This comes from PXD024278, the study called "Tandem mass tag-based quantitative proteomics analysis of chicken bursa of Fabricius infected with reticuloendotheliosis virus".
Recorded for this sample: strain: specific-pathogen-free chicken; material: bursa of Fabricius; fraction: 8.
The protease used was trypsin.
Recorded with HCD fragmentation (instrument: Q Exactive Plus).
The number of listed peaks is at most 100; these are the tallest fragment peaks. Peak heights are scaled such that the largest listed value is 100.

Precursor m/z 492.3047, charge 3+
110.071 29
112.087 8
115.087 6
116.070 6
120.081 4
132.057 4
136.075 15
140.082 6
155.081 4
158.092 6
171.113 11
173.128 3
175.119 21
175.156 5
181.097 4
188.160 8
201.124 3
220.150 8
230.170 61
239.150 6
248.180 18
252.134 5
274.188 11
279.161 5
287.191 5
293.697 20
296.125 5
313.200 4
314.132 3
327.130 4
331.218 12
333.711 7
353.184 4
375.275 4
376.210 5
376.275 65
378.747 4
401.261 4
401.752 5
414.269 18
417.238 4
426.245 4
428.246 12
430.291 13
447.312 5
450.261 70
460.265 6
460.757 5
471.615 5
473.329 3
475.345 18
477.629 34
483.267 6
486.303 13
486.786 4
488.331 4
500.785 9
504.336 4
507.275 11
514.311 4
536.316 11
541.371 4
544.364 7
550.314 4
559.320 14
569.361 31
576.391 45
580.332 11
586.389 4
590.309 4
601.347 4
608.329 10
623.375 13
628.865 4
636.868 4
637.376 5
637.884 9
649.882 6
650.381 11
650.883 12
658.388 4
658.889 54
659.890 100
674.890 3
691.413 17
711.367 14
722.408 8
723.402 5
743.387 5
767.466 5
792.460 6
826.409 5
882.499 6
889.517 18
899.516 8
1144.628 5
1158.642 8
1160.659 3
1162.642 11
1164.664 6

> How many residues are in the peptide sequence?
Peptide length = 9 residues.

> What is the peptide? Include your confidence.
(tmt)-TVRPTDTVK(tmt), 99%

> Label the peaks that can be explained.
112.09 → Imm-R-NH3
230.17 → intact tag
293.70 → b3++
296.13 → PTD-H2O internal
314.13 → PTD internal
331.22 → b1+
333.71 → b4-NH3++
376.28 → y1+
430.29 → b2+
450.26 → b6++
475.35 → y2+
486.30 → parent-H2O+++
500.79 → b7++
514.31 → y7-H2O++
550.31 → b8++
569.36 → b3-NH3+
576.39 → y3+
586.39 → b3+
691.41 → y4+
767.47 → b5-NH3+
792.46 → y5+
882.50 → b6-NH3+
889.52 → y6+
899.52 → b6+

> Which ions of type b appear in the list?
b1, b2, b3, b6, b7 and b8.

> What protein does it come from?
2'-5' oligoadenylate synthase (OASL, A0A8V1A4X0), residues 445 to 453 (shared; other genes: 2).

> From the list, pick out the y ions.
y1, y2, y3, y4, y5 and y6.